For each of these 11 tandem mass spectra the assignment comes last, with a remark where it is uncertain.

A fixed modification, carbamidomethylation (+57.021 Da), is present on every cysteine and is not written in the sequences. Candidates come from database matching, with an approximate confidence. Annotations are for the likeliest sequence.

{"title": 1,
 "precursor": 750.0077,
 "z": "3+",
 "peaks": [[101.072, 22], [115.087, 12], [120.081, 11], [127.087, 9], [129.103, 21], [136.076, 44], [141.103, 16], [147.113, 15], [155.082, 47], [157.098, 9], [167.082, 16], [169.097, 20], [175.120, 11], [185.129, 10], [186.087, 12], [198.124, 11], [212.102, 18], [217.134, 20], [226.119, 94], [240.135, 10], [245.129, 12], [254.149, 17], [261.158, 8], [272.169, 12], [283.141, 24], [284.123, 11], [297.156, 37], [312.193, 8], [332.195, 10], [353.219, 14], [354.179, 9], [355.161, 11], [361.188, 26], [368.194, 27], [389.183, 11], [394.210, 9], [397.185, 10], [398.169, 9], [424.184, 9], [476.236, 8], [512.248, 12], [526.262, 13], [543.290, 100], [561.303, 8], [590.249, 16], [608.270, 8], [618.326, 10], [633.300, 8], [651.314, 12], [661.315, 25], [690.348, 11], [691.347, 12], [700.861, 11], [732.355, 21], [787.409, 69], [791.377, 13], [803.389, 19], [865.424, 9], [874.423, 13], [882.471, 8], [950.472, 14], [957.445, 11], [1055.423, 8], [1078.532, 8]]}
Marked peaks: 101.07 = imm Q, 120.08 = imm F, 129.10 = y1-H2O, 136.08 = imm Y, 141.10 = a2, 147.11 = y1, 169.10 = b2, 226.12 = internal APG, 261.16 = y2, 283.14 = internal PNA, 284.12 = internal PGE, 297.16 = b3, 332.20 = y3, 354.18 = internal QAPG, 355.16 = internal APGE, 368.19 = b4, 389.18 = internal PGAY, 394.21 = y7²⁺, 397.19 = internal PNAN, 526.26 = y5-NH3, 543.29 = y5, 633.30 = b7-H2O, 651.31 = b7, 690.35 = y6, 787.41 = y7, 791.38 = b9-H3PO4, 950.47 = y8, 1055.42 = b11-H2O, 1078.53 = y10
Best candidate: APQAPGEAS[Phospho]PSPGAYPFPNANK
Estimated confidence: more likely than not, 65%
Runners-up: APQAPGEASPS[Phospho]PGAYPFPNANK [less likely, 30%]
Too few site-determining ions to place the modification firmly.
From protein: Adenylate cyclase (cr-1, Q01631)

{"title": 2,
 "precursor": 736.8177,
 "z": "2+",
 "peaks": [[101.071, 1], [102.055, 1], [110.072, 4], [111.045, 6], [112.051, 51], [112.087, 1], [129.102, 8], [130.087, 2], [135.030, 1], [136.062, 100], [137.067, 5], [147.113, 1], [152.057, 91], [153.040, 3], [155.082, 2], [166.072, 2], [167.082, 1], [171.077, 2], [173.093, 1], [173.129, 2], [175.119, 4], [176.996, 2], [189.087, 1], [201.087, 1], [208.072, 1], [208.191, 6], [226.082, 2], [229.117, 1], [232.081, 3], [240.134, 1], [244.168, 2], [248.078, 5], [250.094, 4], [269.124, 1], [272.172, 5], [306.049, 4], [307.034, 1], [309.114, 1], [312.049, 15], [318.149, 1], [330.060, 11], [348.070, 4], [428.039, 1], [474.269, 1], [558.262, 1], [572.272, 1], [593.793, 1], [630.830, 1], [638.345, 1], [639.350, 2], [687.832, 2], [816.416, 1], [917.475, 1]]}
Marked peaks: 102.06 = imm E, 112.09 = imm R-NH3, 171.08 = b2-H2O, 175.12 = y1, 189.09 = b2, 272.17 = y2, 593.79 = y11-H3PO4²⁺, 687.83 = precursor-H3PO4²⁺, 816.42 = y7, 917.48 = y8
Best candidate: TSAS[Phospho]ETEESKAPR
Estimated confidence: more likely than not, 80%
Runners-up: TSASET[Phospho]EESKAPR [less likely, 5%]; none of these [less likely, 15%]
Too few site-determining ions to place the modification firmly.
From protein: Snf1 kinase complex beta-subunit Gal83 (NCU03837, Q7S744)

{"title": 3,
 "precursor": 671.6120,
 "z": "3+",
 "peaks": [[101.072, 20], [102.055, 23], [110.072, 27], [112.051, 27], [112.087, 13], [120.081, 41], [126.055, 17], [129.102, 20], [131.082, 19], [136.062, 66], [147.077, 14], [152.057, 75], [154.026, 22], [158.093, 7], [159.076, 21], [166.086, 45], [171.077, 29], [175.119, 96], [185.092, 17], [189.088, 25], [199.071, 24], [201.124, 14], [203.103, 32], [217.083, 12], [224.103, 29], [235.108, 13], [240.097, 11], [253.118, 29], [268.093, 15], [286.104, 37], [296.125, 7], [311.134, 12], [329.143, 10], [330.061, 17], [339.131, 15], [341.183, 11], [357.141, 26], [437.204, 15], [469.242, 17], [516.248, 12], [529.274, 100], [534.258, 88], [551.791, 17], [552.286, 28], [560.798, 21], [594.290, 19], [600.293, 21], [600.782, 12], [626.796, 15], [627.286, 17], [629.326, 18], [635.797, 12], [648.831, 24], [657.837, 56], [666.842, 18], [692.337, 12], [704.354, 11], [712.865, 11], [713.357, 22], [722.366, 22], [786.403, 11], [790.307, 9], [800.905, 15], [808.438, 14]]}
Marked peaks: 101.07 = imm Q, 102.06 = a1, 110.07 = imm H, 112.09 = imm R-NH3, 158.09 = y1-NH3, 175.12 = y1, 189.09 = a2, 199.07 = b2-H2O, 217.08 = b2, 286.10 = b3-H3PO4, 357.14 = b4-H3PO4, 529.27 = y5, 666.84 = y13-H3PO4²⁺, 808.44 = y8-H3PO4
Best candidate: ESS[Phospho]AQGHSSRPIS[Phospho]PAADR
Estimated confidence: more likely than not, 75%
Runners-up: ES[Phospho]SAQGHSSRPIS[Phospho]PAADR [less likely, 10%]; none of these [less likely, 15%]
Too few site-determining ions to place the modification firmly.
From protein: Cell division control protein 10 (NCU03515, Q1K4P2)

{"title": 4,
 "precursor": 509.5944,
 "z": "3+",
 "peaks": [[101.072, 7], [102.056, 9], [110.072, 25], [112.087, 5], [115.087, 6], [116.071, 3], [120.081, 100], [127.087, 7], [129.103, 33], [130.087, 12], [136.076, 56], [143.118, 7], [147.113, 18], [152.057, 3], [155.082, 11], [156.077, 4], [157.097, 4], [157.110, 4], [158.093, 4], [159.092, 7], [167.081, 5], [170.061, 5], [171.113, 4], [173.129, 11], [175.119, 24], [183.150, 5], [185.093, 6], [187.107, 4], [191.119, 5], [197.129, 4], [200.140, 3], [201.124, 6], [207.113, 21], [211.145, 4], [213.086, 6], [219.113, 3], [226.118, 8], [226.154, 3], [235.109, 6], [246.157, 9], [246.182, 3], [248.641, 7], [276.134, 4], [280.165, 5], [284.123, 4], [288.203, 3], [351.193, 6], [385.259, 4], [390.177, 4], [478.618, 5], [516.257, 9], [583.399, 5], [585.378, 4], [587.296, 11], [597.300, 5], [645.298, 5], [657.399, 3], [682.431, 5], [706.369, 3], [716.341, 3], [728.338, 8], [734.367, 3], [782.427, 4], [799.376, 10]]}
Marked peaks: 112.09 = imm R-NH3, 120.08 = imm F, 157.11 = y1-H2O, 158.09 = y1-NH3, 175.12 = y1, 187.11 = b3-H2O²⁺, 288.20 = y2, 385.26 = y3, 585.38 = y5, 682.43 = y6
Best candidate: RFSSSS[Phospho]LPSLPLR
Estimated confidence: about even, 55%
Runners-up: RFSSS[Phospho]SLPSLPLR [less likely, 20%]; RFS[Phospho]SSSLPSLPLR [less likely, 10%]; RFSS[Phospho]SSLPSLPLR [less likely, 10%]
Too few site-determining ions to place the modification firmly.
From protein: Conidial development protein fluffy (fl, O13360)

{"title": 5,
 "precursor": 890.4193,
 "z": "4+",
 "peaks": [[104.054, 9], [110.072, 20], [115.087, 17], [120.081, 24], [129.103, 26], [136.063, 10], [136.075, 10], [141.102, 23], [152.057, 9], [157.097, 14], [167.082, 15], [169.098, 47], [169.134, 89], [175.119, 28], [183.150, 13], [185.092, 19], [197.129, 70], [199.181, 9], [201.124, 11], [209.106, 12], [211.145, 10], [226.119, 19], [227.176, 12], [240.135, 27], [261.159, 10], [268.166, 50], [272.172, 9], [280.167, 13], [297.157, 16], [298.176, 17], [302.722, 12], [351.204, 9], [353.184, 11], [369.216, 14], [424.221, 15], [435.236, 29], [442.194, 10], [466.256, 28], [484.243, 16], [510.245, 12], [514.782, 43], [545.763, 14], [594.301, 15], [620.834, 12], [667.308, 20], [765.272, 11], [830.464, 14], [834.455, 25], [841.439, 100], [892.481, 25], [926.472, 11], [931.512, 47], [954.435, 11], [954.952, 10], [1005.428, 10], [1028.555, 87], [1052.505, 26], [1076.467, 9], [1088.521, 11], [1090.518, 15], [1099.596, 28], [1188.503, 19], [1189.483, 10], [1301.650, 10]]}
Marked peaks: 104.05 = imm M, 136.08 = imm Y, 175.12 = y1, 226.12 = b2-H2O, 240.14 = internal PAA, 268.17 = internal APV, 280.17 = internal PVT-H2O, 298.18 = internal PVT, 353.18 = internal PSPA, 369.22 = internal APVT, 424.22 = internal PSPAA, 435.24 = y3, 442.19 = b4-H3PO4, 466.26 = y8²⁺, 484.24 = internal PVTAD, 510.25 = b10-H3PO4²⁺, 514.78 = y9²⁺, 545.76 = b11-H3PO4²⁺, 667.31 = b6-H3PO4, 765.27 = b6, 834.46 = y7, 931.51 = y8, 954.44 = y18²⁺, 1028.56 = y9, 1052.51 = y20²⁺, 1090.52 = b11-H3PO4, 1099.60 = y10, 1188.50 = b11, 1301.65 = y12
Best candidate: DKES[Phospho]PQPSPAAPVAPVTADTSMSDAPPPSSKPYR
Estimated confidence: highly likely, 85%
Runners-up: none of these [less likely, 15%]
Bond coverage: 11 of 33
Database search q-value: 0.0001
From protein: Bromodomain protein-3 (bdp-3, V5IPQ4)
Stretches of unproven order: D1-Q6, P7-A11, P12-A14, P15-V16, T17-M22, S23-D24, P28-K31, P32-Y33

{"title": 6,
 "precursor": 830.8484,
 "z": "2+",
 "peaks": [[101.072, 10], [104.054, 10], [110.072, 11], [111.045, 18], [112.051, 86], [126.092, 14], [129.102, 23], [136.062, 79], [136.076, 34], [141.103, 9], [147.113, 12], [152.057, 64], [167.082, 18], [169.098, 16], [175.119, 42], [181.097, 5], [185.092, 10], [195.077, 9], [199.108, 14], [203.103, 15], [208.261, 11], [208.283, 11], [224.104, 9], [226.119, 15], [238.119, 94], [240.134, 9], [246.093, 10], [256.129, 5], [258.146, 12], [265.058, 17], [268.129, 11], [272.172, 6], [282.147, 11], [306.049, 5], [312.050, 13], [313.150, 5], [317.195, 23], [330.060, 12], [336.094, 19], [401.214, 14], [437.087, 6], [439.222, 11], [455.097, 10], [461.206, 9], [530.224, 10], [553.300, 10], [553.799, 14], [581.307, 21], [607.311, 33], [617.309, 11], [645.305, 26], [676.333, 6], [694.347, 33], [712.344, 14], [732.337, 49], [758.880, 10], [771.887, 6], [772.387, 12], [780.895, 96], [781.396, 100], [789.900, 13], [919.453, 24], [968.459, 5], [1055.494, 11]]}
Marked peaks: 101.07 = imm Q, 129.10 = y1-H2O, 136.08 = imm Y, 147.11 = y1, 167.08 = b2-H3PO4, 238.12 = b3-H3PO4, 256.13 = internal SPA, 258.15 = y2-H2O, 265.06 = b2, 313.15 = internal PQS, 336.09 = b3, 439.22 = y3, 461.21 = internal PAYE, 530.22 = b5-H3PO4, 607.31 = y5, 676.33 = y6-H2O, 694.35 = y6, 919.45 = y8
Best candidate: S[Phospho]PAYENPQSPAYEK
Estimated confidence: almost certain, 99%
Bond coverage: 7 of 13
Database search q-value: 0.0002
From protein: Dim2-associated protein 1 (dap-1, V5IMT0)
Stretches of unproven order: S1-P2, Y4-N6, P7-Q8, P10-A11, Y12-E13

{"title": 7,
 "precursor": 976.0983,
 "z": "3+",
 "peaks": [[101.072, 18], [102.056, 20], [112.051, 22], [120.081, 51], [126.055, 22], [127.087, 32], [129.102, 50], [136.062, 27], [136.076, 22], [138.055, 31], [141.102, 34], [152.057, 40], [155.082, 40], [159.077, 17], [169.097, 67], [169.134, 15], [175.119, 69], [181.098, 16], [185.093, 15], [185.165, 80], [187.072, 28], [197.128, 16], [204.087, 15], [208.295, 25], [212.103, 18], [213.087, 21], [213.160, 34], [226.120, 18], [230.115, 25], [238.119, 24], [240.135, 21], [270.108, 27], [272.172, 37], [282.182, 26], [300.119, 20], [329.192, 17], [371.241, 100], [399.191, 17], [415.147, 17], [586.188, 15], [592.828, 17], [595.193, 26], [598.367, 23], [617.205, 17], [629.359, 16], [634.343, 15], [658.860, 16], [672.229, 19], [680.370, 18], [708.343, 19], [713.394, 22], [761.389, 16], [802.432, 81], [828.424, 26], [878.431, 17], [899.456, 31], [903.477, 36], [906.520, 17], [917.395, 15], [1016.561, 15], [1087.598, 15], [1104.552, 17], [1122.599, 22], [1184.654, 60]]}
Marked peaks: 102.06 = imm E, 129.10 = y1-H2O, 185.17 = a2, 213.16 = b2, 240.14 = internal APA, 282.18 = internal PAL, 300.12 = internal PDS, 415.15 = internal PDSD, 592.83 = y11²⁺, 617.21 = internal PDSDSD, 634.34 = y5, 802.43 = y7, 899.46 = y18-H3PO4²⁺, 903.48 = y8, 1016.56 = y9, 1087.60 = y10, 1184.65 = y11
Best candidate: LVPDSDSDSDSDADAT[Phospho]APALTPATEKEK
Estimated confidence: less likely, 35%
Runners-up: LVPDSDSDSDS[Phospho]DADATAPALTPATEKEK [less likely, 25%]; LVPDSDS[Phospho]DSDSDADATAPALTPATEKEK [less likely, 10%]; LVPDS[Phospho]DSDSDSDADATAPALTPATEKEK [less likely, 10%]; none of these [less likely, 20%]
Too few site-determining ions to place the modification firmly.

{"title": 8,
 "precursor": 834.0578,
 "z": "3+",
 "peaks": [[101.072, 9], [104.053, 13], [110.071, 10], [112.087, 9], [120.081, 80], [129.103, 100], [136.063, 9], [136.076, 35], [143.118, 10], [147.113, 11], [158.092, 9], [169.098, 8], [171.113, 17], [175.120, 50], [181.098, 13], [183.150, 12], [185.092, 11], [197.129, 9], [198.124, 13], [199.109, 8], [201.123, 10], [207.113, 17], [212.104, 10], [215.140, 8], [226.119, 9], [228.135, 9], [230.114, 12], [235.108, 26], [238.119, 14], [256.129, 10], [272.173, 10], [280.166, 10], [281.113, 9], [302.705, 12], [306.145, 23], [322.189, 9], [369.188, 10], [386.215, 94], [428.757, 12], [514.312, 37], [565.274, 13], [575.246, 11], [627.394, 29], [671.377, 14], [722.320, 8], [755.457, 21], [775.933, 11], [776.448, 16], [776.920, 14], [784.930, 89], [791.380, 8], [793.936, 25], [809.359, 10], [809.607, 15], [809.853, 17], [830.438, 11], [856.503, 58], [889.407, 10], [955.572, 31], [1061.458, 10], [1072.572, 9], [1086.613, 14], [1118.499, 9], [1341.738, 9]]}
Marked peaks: 101.07 = imm Q, 104.05 = imm M, 112.09 = imm R-NH3, 120.08 = imm F, 143.12 = internal LG-CO, 158.09 = y1-NH3, 171.11 = internal LG, 175.12 = y1, 198.12 = b2-H2O, 199.11 = b2-NH3, 201.12 = internal VT, 207.11 = internal SF-CO, 212.10 = internal PN, 228.14 = internal NL, 230.11 = internal TQ, 235.11 = internal SF, 238.12 = internal GPT-H2O, 256.13 = internal GPT, 369.19 = y3-NH3, 386.22 = y3, 428.76 = y7²⁺, 514.31 = y4, 575.25 = b5-H2O, 627.39 = y5, 671.38 = y12²⁺, 755.46 = y6, 856.50 = y7, 889.41 = b8-H3PO4, 955.57 = y8, 1061.46 = b10-H3PO4, 1086.61 = y9, 1341.74 = y12
Best candidate: KSFDDS[Phospho]NLGDGPTMVTQLKPNR
Estimated confidence: about even, 55%
Runners-up: KS[Phospho]FDDSNLGDGPTMVTQLKPNR [less likely, 35%]
Too few site-determining ions to place the modification firmly.
From protein: Protein transporter sec72 (NCU07658, Q7SAX4)

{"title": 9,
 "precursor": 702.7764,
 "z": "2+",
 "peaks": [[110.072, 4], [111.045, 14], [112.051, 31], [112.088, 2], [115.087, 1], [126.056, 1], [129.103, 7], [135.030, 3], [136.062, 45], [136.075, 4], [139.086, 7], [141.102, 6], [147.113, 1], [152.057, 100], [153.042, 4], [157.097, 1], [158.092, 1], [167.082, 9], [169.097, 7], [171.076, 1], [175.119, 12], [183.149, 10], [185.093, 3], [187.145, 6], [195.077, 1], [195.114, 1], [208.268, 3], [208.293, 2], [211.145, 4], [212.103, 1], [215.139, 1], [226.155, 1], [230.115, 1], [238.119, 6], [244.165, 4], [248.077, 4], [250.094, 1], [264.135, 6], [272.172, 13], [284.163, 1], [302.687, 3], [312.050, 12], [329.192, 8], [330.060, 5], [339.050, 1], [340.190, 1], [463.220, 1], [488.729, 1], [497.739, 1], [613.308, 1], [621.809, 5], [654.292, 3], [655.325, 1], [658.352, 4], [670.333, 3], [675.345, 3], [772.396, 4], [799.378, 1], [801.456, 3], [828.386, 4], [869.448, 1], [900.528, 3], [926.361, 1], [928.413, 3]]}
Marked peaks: 112.09 = imm R-NH3, 158.09 = y1-NH3, 175.12 = y1, 187.15 = a2, 215.14 = b2, 272.17 = y2, 284.16 = b3-H3PO4, 463.22 = y9-H3PO4²⁺, 828.39 = y8-H3PO4, 926.36 = y8
Best candidate: TIS[Phospho]PPDSTSS[Phospho]PR
Estimated confidence: about even, 60%
Runners-up: TIS[Phospho]PPDS[Phospho]TSSPR [less likely, 10%]; TIS[Phospho]PPDSTS[Phospho]SPR [less likely, 10%]; TIS[Phospho]PPDST[Phospho]SSPR [less likely, 5%]
Too few site-determining ions to place the modification firmly.
From protein: UPF0132 domain-containing protein (NCU04413, Q7RZ61)

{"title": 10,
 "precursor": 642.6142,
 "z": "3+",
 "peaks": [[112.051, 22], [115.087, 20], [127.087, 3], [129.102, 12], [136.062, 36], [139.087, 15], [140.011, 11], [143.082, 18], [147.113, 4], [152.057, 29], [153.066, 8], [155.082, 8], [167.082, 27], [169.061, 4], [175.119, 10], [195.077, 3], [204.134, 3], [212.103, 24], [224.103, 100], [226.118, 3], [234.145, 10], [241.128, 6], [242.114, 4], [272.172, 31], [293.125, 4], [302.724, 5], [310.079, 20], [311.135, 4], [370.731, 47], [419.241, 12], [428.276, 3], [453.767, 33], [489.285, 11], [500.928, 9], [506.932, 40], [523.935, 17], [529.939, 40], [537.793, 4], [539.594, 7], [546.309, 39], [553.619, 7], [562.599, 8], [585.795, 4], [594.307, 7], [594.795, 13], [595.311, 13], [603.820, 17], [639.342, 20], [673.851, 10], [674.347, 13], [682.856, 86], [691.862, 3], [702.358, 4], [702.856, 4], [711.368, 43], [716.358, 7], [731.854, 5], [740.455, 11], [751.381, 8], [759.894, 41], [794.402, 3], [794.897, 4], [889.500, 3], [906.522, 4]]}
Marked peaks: 115.09 = a2, 127.09 = internal PG-CO, 143.08 = b2, 155.08 = internal PG, 175.12 = y1, 212.10 = b3-H3PO4, 224.10 = internal PGS-H2O, 242.11 = internal PGS, 272.17 = y2, 310.08 = b3, 370.73 = y6²⁺, 428.28 = y3, 453.77 = y8-H3PO4²⁺, 489.29 = y9-H3PO4²⁺, 539.59 = y15³⁺, 546.31 = y10-H3PO4²⁺, 603.82 = y11-H3PO4²⁺, 639.34 = y12-H3PO4²⁺, 682.86 = y13-H3PO4²⁺, 711.37 = y14-H3PO4²⁺, 731.85 = y13²⁺, 740.46 = y6, 759.89 = y15-H3PO4²⁺, 906.52 = y8-H3PO4
Best candidate: AAS[Phospho]PGSADNAPS[Phospho]PSKRPR
Estimated confidence: almost certain, 99%
Bond coverage: 7 of 17
From protein: SOM1 protein (NCU05791, V5IKI4)
Stretches of unproven order: P4-G5, S6-S12, P13-K15

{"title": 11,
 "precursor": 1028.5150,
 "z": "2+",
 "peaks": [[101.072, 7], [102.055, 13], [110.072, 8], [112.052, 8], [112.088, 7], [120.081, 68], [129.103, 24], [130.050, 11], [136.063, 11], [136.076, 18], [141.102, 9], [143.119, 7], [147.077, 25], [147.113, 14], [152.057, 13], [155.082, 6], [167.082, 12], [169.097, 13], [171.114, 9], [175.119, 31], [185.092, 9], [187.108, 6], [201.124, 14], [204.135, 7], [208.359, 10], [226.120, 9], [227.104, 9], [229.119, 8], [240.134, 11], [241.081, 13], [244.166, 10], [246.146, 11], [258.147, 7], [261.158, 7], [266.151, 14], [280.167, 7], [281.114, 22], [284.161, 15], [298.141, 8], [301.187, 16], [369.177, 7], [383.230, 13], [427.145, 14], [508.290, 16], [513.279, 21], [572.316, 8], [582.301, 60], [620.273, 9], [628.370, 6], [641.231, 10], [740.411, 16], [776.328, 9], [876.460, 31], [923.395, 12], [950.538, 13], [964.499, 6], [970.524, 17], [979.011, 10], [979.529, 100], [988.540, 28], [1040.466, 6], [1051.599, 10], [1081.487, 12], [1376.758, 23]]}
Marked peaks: 102.06 = imm E, 112.09 = imm R-NH3, 143.12 = a2, 171.11 = b2, 175.12 = y1, 266.15 = internal PAP, 284.16 = internal PVS, 513.28 = b5, 572.32 = y5, 582.30 = b6-H3PO4, 740.41 = y7, 950.54 = y9, 979.53 = precursor-H3PO4²⁺, 1051.60 = y10, 1376.76 = y13
Best candidate: GIARDS[Phospho]PVETPIPAPVSNR
Estimated confidence: highly likely, 90%
Bond coverage: 8 of 18
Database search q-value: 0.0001
From protein: Defective in methylation-7 protein (dim-7, Q1K7K7)
Stretches of unproven order: G1-I2, A3-D5, P7-E9, P11-I12, P13-A14, P15-N18

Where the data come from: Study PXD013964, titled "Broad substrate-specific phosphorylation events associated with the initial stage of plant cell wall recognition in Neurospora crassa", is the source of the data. Sample species: Neurospora crassa. The peptides come from proteins digested with trypsin. Mass spectrometer: Q Exactive.